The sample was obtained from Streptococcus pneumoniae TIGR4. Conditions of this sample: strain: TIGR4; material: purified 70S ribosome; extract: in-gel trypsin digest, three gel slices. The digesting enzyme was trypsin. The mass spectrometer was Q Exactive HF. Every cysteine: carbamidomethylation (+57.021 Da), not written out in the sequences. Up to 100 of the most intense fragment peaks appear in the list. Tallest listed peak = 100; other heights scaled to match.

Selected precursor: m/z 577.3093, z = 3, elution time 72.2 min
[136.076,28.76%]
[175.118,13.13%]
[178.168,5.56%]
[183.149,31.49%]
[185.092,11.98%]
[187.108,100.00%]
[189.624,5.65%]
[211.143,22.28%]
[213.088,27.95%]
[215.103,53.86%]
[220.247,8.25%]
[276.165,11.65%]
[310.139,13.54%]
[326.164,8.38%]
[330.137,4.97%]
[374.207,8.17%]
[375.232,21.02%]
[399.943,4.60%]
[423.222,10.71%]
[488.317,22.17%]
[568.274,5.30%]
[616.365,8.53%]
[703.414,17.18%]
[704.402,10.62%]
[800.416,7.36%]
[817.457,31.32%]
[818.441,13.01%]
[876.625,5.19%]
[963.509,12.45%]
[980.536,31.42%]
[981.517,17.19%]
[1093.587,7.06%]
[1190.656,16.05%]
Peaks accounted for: [(175.118, "y1 +R"), (276.165, "y2 +T"), (375.232, "y3 +V"), (488.317, "y4 +L"), (703.414, "y6 +SQ"), (817.457, "y7 +N"), (1093.587, "y9 +LY"), (1190.656, "y10 +P"), (215.103, "b2 +DV"), (800.416, "y7-NH3"), (187.108, "a2"), (183.149, "internal-LP-CO"), (185.092, "internal-PD-CO"), (211.143, "internal-LP"), (213.088, "internal-PD"), (310.139, "internal-PDP"), (330.137, "internal-NSQ"), (374.207, "internal-PLY"), (423.222, "internal-LPDP"), (136.076, "imm. Y")]
Matches:
1. DVLPDPLYNSQLVTR (almost certain, 99%)
PTMs: none | Monoisotopic mass: 1728.9046 Da | Error: +0.8 ppm | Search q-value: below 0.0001 | Protein match: Small ribosomal subunit protein uS7 (rpsG, Q97SQ4) | Residues: 11-25